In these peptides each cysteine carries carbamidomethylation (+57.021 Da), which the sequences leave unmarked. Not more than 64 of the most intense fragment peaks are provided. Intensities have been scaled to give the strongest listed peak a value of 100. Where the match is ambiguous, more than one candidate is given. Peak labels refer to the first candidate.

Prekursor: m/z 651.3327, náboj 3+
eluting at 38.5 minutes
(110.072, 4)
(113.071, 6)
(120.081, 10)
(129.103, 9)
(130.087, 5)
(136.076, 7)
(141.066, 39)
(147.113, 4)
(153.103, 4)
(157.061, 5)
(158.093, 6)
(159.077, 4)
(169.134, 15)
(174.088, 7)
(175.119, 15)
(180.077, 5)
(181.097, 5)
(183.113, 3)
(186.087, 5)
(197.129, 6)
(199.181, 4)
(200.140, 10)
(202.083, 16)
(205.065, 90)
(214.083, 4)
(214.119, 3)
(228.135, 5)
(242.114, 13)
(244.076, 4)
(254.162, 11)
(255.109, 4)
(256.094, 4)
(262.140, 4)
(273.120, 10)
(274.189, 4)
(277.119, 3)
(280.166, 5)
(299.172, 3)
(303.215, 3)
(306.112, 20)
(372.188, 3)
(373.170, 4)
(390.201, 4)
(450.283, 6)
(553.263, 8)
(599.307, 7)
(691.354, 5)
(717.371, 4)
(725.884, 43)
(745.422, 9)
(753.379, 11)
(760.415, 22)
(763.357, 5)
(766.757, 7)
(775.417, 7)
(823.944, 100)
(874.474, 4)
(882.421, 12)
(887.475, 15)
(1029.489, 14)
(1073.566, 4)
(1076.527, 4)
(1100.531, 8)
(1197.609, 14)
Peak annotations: b2-CH4SO 141.066, y1-NH3 158.093, int. GT 159.077, int. PV-CO 169.134, y1 175.119, int. GQ 186.087, int. PV 197.129, b2 205.065, b3-CH4SO 242.114, int. PR 254.162, y2 274.189, int. GQI 299.172, b3 306.112, int. PVPR 450.283, y11^2 599.307, int. PRPPQD 691.354, y13-NH3^2 717.371, y13^2 725.884, y7 760.415, y14^2 775.417, y15^2 823.944, y16^2 874.474, y11 1197.609
Candidate: M[Oxidation]GTPVPRPPQDMGQIGVR (confidence 99%)
Mods: oxidation on M1; Calculated mass: 1950.9768 Da; Error: -0.3 ppm; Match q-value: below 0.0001; Source protein: Splicing factor 3B subunit 2 (SF3B2, Q13435); Protein positions: 199-216; Taxon: Homo sapiens; Observed mass: 1950.976 Da; Residues whose order the peaks leave open: M1-G2, P6-R7, P8-D11, M12-G16

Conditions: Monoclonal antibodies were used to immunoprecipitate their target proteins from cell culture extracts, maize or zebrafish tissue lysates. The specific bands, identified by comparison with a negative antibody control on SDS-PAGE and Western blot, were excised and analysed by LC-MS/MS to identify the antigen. Recorded for this sample: material: SDS-PAGE gel band of immunoprecipitate; treatment: immunoprecipitation with monoclonal antibody; extract: antibody pull-down, in-gel digest. The protease used was trypsin. Fragmentation mode: HCD.